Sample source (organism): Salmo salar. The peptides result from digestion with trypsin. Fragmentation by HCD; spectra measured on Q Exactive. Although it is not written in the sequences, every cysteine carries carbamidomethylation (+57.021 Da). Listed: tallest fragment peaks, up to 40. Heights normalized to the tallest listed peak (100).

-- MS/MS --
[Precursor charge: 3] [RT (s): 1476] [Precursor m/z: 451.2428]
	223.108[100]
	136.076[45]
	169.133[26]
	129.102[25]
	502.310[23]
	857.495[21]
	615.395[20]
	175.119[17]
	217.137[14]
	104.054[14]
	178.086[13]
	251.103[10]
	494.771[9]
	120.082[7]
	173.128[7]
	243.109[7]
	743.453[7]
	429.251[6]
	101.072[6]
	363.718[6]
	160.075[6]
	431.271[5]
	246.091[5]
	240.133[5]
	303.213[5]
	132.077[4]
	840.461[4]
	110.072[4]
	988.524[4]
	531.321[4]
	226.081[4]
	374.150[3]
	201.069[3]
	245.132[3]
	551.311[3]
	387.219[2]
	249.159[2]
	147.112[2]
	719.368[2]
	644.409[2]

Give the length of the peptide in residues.
Length: 11 residues.

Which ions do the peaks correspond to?
175.119 is y1 +R; 303.213 is y2 +K; 431.271 is y3 +Q; 502.310 is y4 +A; 615.395 is y5 +L; 743.453 is y6 +Q; 857.495 is y7 +N; 429.251 is y7^2; 988.524 is y8 +M; 494.771 is y8^2; 551.311 is y9^2 +L; 251.103 is b2 +SY; 363.718 is y6-NH3^2; 840.461 is y7-NH3; 223.108 is a2; 217.137 is int(LM-CO); 243.109 is int(NQ); 245.132 is int(LM); 246.091 is int(MN); 374.150 is int(MNQ); 101.072 is immonium Q; 104.054 is immonium M; 136.076 is immonium Y

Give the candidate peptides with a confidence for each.
- SYLMNQLAQKR (confidence 99%)

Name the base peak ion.
Assignment for m/z 223.108: a2, i.e. the first 2 residues (SY), charge 1+, minus CO.

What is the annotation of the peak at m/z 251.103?
The peak at m/z 251.103 belongs to b2, i.e. the first 2 residues (SY), charge 1+.

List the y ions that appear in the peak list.
y1, y2, y3, y4, y5, y6, y7, y8 and y9.

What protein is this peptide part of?
Guanylate-binding protein 1 (LOC106582502, A0A1S3P0S8), residues 46 to 56.